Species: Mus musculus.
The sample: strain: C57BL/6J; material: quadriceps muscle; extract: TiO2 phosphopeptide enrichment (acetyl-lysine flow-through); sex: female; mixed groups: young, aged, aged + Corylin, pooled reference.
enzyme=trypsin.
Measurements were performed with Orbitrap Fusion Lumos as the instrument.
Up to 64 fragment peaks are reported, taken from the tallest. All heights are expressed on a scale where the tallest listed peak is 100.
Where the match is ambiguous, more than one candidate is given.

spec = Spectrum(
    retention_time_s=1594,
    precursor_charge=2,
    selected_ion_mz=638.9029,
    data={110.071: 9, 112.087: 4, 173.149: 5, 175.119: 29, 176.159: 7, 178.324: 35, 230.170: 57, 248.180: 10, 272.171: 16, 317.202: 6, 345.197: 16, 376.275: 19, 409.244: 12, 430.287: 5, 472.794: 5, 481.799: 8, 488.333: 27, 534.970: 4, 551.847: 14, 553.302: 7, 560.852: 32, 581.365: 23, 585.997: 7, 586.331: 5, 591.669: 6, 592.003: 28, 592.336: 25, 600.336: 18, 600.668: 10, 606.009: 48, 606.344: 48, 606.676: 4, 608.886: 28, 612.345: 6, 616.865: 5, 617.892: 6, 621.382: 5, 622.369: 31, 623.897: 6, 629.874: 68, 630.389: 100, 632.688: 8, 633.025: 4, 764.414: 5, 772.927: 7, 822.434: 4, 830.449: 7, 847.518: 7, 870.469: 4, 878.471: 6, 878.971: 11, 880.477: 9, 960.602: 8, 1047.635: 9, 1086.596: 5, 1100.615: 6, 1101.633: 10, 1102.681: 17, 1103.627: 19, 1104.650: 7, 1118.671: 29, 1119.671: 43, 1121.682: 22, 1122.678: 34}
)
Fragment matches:
y1 175.12
y5 847.52
y6 960.60
b1 317.20
b2 430.29
b6 1102.68
b6²⁺ 551.85
precursor-NH3²⁺ 630.39
imm. R-NH3 112.09
intact tag 230.17
First choice: (+229.16)-SLSK(+229.16)VER (60%); (+229.16)-SISLK(+229.16)DR (5%)
Different peptides fit this precursor.
Neutral mass: 1275.791 Da